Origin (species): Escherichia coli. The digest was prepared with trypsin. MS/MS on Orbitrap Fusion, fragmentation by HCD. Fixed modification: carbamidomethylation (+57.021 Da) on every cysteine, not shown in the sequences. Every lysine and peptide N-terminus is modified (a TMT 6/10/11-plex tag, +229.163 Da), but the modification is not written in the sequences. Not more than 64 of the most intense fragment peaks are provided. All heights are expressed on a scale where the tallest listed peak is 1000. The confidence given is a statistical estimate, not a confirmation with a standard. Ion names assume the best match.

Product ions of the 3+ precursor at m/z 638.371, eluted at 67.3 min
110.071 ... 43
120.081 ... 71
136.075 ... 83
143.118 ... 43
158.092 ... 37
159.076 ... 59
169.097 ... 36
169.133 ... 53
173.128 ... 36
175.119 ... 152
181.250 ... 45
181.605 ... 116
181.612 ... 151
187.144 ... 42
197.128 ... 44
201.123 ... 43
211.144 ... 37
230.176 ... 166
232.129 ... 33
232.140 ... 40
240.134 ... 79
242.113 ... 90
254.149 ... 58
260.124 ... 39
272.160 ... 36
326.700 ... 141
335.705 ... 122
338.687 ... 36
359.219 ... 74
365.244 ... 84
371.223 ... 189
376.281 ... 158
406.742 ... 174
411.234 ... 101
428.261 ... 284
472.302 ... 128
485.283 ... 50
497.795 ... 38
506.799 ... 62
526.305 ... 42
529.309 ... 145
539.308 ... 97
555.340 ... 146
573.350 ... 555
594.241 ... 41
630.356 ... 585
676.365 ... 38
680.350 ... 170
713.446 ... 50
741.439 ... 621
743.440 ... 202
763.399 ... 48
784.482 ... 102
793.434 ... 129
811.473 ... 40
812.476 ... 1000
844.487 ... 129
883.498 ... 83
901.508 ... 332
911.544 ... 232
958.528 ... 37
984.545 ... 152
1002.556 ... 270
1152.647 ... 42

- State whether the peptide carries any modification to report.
  No, none.

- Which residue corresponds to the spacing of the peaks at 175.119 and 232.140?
  The gap comes to 57.021. The residue that fits is glycine (G), residue mass 57.021.

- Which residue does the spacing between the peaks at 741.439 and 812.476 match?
  The two peaks differ by 71.037; this matches alanine (A), residue mass 71.037.

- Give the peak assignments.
  b6 (812.476); b5 (741.439); y6 (630.356); y9 (901.508); y4 (428.261); y10 (1002.556); b7 (911.544); y7 (743.440); y10-H2O (984.545); y1 (175.119); y5 (529.309); y8 (844.487); y4-NH3 (411.234); internal-TGT-H2O (242.113); y9-H2O (883.498); internal-PAA (240.134); internal-TG (159.076); internal-PVG (254.149); internal-PV-CO (169.133); internal-PV (197.128); internal-VT (201.123); b10-H2O (1152.647); y2 (232.140); internal-TGT (260.124); y1-NH3 (158.092); internal-PA (169.097); internal-AVT (272.160); internal-VT-CO (173.128)

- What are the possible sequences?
  ELTPAAVTGTLTTPVGR (0.99)

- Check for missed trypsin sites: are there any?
  There are none.

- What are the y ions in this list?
  y1, y2, y4, y5, y6, y7, y8, y9 and y10.

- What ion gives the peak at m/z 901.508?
  m/z 901.508 corresponds to y9, i.e. the last 9 residues (GTLTTPVGR), charge 1+.